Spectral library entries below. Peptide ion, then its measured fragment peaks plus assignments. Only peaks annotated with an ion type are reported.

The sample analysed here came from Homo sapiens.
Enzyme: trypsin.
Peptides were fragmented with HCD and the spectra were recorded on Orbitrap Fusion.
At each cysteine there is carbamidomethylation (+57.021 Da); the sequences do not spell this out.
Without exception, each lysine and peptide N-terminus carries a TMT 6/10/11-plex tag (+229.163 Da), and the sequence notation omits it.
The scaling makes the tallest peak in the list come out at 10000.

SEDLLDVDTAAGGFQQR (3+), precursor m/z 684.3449
-----
	120.080 | 1411 = immonium F
	145.096 | 515 = int TA-28
	158.092 | 457 = y1-17
	173.091 | 473 = int TA
	175.118 | 1622 = y1
	187.107 | 1719 = int DV-28
	199.071 | 829 = int DT-18
	215.102 | 1522 = int DV
	217.081 | 586 = int DT
	229.117 | 1202 = int DL
	230.169 | 911 = whole tag
	257.124 | 356 = int QQ
	286.149 | 722 = y2-17
	303.176 | 489 = y2
	330.128 | 425 = int DVD
	431.234 | 624 = y3
	446.243 | 529 = b2
	561.270 | 6221 = b3
	578.302 | 556 = y4
	635.325 | 1305 = y5
	674.354 | 7397 = b4
	692.346 | 4976 = y6
	759.440 | 377 = a5
	763.382 | 4602 = y7
	787.438 | 2517 = b5
	834.419 | 1831 = y8
	902.465 | 10000 = b6
	935.468 | 1204 = y9
	1001.539 | 653 = b7
	1050.492 | 984 = y10
	1116.564 | 985 = b8
-----
Estimated confidence: 0.99

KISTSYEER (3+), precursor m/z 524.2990
-----
	136.076 | 3020 = immonium Y
	158.092 | 2398 = y1-17
	175.118 | 10000 = y1
	230.170 | 8822 = whole tag
	287.135 | 1317 = y2-17
	294.216 | 2559 = b1(2+)
	304.161 | 7659 = y2
	394.275 | 1279 = b3(2+)
	444.797 | 1903 = b4(2+)
	479.304 | 1580 = b5-18(2+)
	488.315 | 8213 = b5(2+)
	569.846 | 1911 = b6(2+)
	634.367 | 3505 = b7(2+)
	683.292 | 1099 = y5
	698.883 | 1126 = b8(2+)
	699.379 | 1509 = b8(2+) iso1
	871.382 | 2335 = y7
	984.456 | 1550 = y8
-----
Estimated confidence: 0.99

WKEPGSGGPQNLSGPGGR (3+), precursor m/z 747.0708
-----
	175.119 | 1962 = y1
	230.170 | 10000 = whole tag
	369.188 | 2108 = y4-17
	386.213 | 1627 = y4
	387.261 | 1164 = b2(2+)
	388.255 | 1274 = a1
	416.250 | 2047 = b1
	426.208 | 1487 = y5-17
	443.233 | 2538 = y5
	451.779 | 5331 = b3(2+)
	530.267 | 4295 = y6
	572.330 | 1253 = b6(2+)
	600.842 | 2292 = b7(2+)
	629.354 | 4049 = b8(2+)
	643.351 | 1952 = y7
	741.397 | 3256 = precursor-17(3+)
	757.394 | 2784 = y8
	798.930 | 3688 = b11(2+)
	902.554 | 2212 = b3
	982.506 | 1714 = y10
	1033.037 | 1126 = b17(2+)
	1033.543 | 1660 = b17(2+) iso1
	1096.543 | 1869 = y12
	1183.578 | 1357 = y13
	1240.610 | 1218 = y14
	1337.655 | 8196 = y15
	1466.694 | 1451 = y16
-----
Estimated confidence: 0.99

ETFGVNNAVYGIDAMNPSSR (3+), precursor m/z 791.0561
-----
	136.075 | 4995 = immonium Y
	158.092 | 1163 = y1-17
	175.118 | 2101 = y1
	221.091 | 982 = int YG
	229.093 | 3188 = int NN
	230.170 | 771 = whole tag
	300.127 | 842 = int NNA
	357.176 | 846 = int GIDA
	359.212 | 1080 = b1
	429.208 | 2335 = y4-17
	446.235 | 4182 = y4
	449.201 | 754 = int YGID
	460.260 | 1927 = b2
	543.254 | 1123 = y5-17
	560.277 | 2312 = y5
	607.327 | 2827 = b3
	664.349 | 10000 = b4
	691.317 | 2295 = y6
	735.423 | 1776 = a5
	762.354 | 6226 = y7
	763.419 | 8057 = b5
	990.469 | 1339 = y9
	991.497 | 3787 = b7
	1034.546 | 966 = a8
	1047.487 | 6094 = y10
	1062.540 | 4270 = b8
	1161.610 | 1558 = b9
	1210.550 | 7129 = y11
	1309.625 | 1392 = y12
-----
Estimated confidence: 0.99

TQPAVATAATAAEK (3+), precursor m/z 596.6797
-----
	145.096 | 2168 = int AT-28
	155.081 | 2671 = int AT-18
	173.091 | 3201 = int AT
	226.118 | 2239 = int QP
	230.170 | 3860 = whole tag
	244.129 | 856 = int ATA
	376.274 | 5645 = y1
	459.276 | 6357 = b2
	487.306 | 1081 = y2-18
	505.316 | 6182 = y2
	576.354 | 9194 = y3
	599.374 | 716 = a4
	627.364 | 10000 = b4
	647.390 | 3943 = y4
	698.439 | 1255 = a5
	726.433 | 6924 = b5
	748.440 | 3281 = y5
	797.468 | 4395 = b6
	801.463 | 1060 = y6-18
	819.478 | 1510 = y6
	872.506 | 682 = y7-18
	880.498 | 1578 = b7-18
	898.515 | 1843 = b7
	969.552 | 803 = b8
-----
Estimated confidence: 0.99

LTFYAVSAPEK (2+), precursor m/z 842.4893
-----
	120.080 | 5771 = immonium F
	136.075 | 1007 = immonium Y
	230.170 | 10000 = whole tag
	315.258 | 1757 = a1
	343.254 | 2271 = b1
	376.275 | 3245 = y1
	444.303 | 2666 = b2
	591.368 | 2075 = b3
	602.370 | 5352 = y3
	673.408 | 1644 = y4
	726.436 | 789 = a4
	754.432 | 2153 = b4
	760.439 | 2433 = y5
	825.469 | 2993 = b5
	859.510 | 1127 = y6
	924.539 | 1461 = b6
	930.546 | 972 = y7
	1011.573 | 1558 = b7
	1064.595 | 872 = b8-18
-----
Estimated confidence: 0.99